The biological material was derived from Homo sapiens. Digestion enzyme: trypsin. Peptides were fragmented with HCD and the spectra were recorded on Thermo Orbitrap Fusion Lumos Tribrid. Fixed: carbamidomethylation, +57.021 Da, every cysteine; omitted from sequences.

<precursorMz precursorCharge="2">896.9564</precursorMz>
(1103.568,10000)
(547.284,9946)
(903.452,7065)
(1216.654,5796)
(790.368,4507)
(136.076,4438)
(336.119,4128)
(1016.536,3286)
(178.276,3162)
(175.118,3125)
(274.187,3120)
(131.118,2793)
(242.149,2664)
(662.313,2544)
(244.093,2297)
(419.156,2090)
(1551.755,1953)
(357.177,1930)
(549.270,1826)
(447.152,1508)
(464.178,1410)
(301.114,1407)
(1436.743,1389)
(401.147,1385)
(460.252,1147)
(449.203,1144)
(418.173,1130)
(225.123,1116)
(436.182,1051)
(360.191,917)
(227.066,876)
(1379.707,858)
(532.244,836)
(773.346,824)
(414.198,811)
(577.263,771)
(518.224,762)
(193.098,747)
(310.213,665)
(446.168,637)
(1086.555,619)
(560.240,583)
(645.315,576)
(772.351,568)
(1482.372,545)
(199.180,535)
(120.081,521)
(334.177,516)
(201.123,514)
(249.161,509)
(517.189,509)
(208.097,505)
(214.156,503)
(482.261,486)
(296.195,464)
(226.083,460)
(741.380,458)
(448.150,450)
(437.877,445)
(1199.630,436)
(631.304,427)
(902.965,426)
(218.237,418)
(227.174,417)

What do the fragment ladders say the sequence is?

Precursor (2+) at m/z 896.9564: neutral mass 1791.898 Da.

y fragments, read from the C-terminus, starting with one water and one proton (19.018):
y1 175.118: +156.100 = R
y2 274.187: +99.069 = V
y 460.252: +186.065 = perhaps W, or A + D, or E + G (order unknown)
y 547.284: +87.032 = S
y 662.313: +115.029 = D
y 790.368: +128.055 = Q
y 903.452: +113.084 = L/I
y 1016.536: +113.084 = L/I
y 1103.568: +87.032 = S
y 1216.654: +113.086 = L/I
y 1379.707: +163.053 = Y
y 1436.743: +57.036 = G
y 1551.755: +115.012 = D
Step from the final y ion to the whole peptide (MH+): 241.15 = perhaps L/I + Q (order unknown)

b series | from N-terminus | start H+ (1.007):
b2 242.149: +241.142 = perhaps L/I + Q (order unknown)
b3 357.177: +115.028 = D
b4 414.198: +57.021 = G
b5 577.263: +163.065 = Y

That gives [gap 241.142]DGYLSLLQDS[gap 186.065]VR; these steps do not settle the rest. L stands for leucine or isoleucine, which have the same mass.

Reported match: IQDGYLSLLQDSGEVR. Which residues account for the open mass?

241.142 = IQ (calculated 241.143)
186.065 = GE (calculated 186.064)
The peptide's calculated mass is 1791.900 Da.

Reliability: 99%
Annotated peaks: 136.076 is imm Y; 175.118 is y1+; 199.180 is internal LL-CO; 201.123 is internal LS; 214.156 is a2+; 225.123 is b2-NH3+; 227.174 is internal LL; 242.149 is b2+; 244.093 is internal QD; 274.187 is y2+; 301.114 is internal QDG; 334.177 is internal GYL; 336.119 is internal DGY; 357.177 is b3+; 414.198 is b4+; 449.203 is internal DGYL; 460.252 is y4+; 464.178 is internal QDGY; 547.284 is y5+; 549.270 is a5+; 560.240 is b5-NH3+; 577.263 is b5+; 662.313 is y6+; 772.351 is y7-H2O+; 773.346 is y7-NH3+; 790.368 is y7+; 903.452 is y8+; 1016.536 is y9+; 1086.555 is y10-NH3+; 1103.568 is y10+; 1199.630 is y11-NH3+; 1216.654 is y11+; 1379.707 is y12+; 1436.743 is y13+; 1551.755 is y14+